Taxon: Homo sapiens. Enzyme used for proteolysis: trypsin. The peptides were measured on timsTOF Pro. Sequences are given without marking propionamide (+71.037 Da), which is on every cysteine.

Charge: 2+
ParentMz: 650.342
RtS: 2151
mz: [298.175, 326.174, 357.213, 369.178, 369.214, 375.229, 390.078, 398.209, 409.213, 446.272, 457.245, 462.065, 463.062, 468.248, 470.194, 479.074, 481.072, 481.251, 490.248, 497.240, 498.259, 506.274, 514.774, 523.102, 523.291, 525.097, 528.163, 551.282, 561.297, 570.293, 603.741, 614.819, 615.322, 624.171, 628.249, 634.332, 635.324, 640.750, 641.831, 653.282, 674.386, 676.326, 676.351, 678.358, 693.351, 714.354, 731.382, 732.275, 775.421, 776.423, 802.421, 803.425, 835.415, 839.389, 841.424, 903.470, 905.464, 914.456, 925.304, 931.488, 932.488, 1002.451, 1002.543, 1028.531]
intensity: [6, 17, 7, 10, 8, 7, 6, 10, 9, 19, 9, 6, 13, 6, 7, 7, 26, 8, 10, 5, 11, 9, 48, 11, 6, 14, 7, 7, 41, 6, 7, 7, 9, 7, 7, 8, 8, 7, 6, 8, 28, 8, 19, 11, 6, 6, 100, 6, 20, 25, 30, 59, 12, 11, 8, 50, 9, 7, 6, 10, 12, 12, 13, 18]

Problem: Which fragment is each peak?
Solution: {"int. PEV": 326.174, "int. VTAP": 369.214, "y3": 409.213, "b5": 498.259, "y4": 506.274, "b6-H2O": 551.282, "y12^2": 614.819, "y12^2 iso1": 615.322, "y6": 634.332, "precursor-NH3^2": 641.831, "y7-NH3": 714.354, "y7": 731.382, "y8": 802.421, "y9": 903.470, "y10": 1002.543}

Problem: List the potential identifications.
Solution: APEVTAPGAPAYR (prob. 0.99)